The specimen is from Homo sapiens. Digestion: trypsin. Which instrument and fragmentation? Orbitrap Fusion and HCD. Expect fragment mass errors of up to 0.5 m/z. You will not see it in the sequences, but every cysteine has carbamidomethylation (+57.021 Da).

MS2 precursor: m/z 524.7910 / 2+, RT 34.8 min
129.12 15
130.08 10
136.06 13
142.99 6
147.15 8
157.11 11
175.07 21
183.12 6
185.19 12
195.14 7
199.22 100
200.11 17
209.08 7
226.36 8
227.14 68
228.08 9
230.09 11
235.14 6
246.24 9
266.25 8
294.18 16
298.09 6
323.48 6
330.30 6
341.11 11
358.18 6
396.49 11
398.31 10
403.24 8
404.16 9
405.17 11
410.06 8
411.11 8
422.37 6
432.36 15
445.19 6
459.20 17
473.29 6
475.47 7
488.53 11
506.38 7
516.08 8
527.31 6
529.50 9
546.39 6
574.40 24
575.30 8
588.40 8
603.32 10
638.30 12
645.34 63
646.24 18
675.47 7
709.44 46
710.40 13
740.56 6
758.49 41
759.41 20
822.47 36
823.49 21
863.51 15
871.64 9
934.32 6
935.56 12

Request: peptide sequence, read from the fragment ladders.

The uncharged mass of the precursor at m/z 524.7910 (2+) is 1047.567 Da.

For the y series, read from the C-terminus and start from water plus a proton (19.018):
y1 147.15: +128.13 = K/Q
y2 294.18: +147.03 = possibly F, or M(+15.99)
y3 422.37: +128.19 = K/Q
y5 638.30: +215.93 = a gap, perhaps D + T, or E + S
y6 709.44: +71.14 = A
y7 822.47: +113.03 = L/I
y8 935.56: +113.09 = L/I
Step from the last y ion to MH+: 113.01 = L/I

Partial sequence: LLLA(215.93 Da)(K/Q)(147.03 Da)(K/Q). Mass does not tell L from I, so L stands for either.

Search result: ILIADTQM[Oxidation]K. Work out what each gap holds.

DT accounts for the 215.93 gap (calc. 216.075).
M[Oxidation] accounts for the 147.03 gap (calc. 147.035).
The whole peptide comes to 1047.563 Da, against 1047.567 measured.

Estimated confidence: 0.99
Identified fragments: 129.12 is y1-H2O | 147.15 is y1 | 199.22 is a2 | 209.08 is b2-H2O | 227.14 is b2 | 294.18 is y2 | 404.16 is y3-H2O | 405.17 is y3-NH3 | 422.37 is y3 | 638.30 is y5 | 709.44 is y6 | 710.40 is y6 13C | 822.47 is y7 | 823.49 is y7 13C | 935.56 is y8